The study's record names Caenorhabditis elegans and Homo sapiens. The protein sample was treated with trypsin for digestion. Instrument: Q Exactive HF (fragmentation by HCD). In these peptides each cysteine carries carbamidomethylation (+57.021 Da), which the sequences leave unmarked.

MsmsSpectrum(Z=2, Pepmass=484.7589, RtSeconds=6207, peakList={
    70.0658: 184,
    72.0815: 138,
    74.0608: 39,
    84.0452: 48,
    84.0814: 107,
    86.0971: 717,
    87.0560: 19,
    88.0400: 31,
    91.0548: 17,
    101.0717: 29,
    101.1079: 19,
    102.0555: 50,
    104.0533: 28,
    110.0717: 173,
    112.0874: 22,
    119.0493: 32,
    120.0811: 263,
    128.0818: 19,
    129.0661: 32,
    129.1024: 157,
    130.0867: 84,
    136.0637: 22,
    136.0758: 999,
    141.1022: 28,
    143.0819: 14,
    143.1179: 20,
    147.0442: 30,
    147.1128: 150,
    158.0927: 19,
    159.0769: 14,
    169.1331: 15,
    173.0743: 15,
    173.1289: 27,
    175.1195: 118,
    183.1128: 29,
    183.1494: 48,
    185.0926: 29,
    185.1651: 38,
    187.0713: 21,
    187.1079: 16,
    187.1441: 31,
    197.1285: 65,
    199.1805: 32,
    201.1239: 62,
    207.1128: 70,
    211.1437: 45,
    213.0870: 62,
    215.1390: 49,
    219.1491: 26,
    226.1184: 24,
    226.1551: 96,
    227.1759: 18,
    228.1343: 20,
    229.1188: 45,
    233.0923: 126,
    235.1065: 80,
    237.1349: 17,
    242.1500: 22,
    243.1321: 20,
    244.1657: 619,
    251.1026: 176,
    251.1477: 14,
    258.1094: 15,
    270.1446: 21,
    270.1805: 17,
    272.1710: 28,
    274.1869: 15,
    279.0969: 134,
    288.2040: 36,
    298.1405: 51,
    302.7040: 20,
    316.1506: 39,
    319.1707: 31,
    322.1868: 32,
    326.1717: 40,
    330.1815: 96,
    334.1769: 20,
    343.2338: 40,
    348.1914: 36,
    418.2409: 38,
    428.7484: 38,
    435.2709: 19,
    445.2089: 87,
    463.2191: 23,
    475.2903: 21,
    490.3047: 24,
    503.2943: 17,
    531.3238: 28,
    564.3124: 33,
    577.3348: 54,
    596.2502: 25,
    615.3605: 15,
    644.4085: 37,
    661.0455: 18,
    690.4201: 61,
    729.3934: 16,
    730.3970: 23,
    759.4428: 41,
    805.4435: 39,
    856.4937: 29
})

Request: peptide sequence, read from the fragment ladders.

Precursor: m/z 484.7589; charge: 2+; neutral mass: 967.503 Da.

y ions: C-terminus first, starting mass water plus a proton (19.018):
y1 147.1128: +128.0950 = K
y2 244.1657: +97.0529 = P
y3 343.2338: +99.0681 = V
y4 490.3047: +147.0709 = F
y5 577.3348: +87.0301 = S
y6 690.4201: +113.0853 = L/I
y7 805.4435: +115.0234 = D
Gap between the last y ion and the whole peptide (MH+): 163.07 = Y

Record: peptide YDISFVPK, matched; mass 967.501 Da, calculated. These steps cannot tell L from I.

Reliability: very strong
Matched peaks: 147.1128 [y1], 244.1657 [y2], 343.2338 [y3], 490.3047 [y4], 577.3348 [y5], 690.4201 [y6], 805.4435 [y7], 279.0969 [b2], 129.1024 [y1-18], 130.0867 [y1-17], 226.1551 [y2-18], 251.1026 [a2], 169.1331 [VP-28 internal], 173.1289 [IS-28 internal], 183.1128 [IS-18 internal], 197.1285 [VP internal], 201.1239 [IS internal], 207.1128 [SF-28 internal], 229.1188 [DI internal], 235.1065 [SF internal], 298.1405 [DIS-18 internal], 316.1506 [DIS internal], 330.1815 [ISF-18 internal], 334.1769 [SFV internal], 348.1914 [ISF internal], 463.2191 [DISF internal], 70.0658 [imm P], 72.0815 [imm V], 84.0814 [imm K-17], 86.0971 [imm L/I], 88.0400 [imm D], 101.1079 [imm K], 120.0811 [imm F], 136.0758 [imm Y]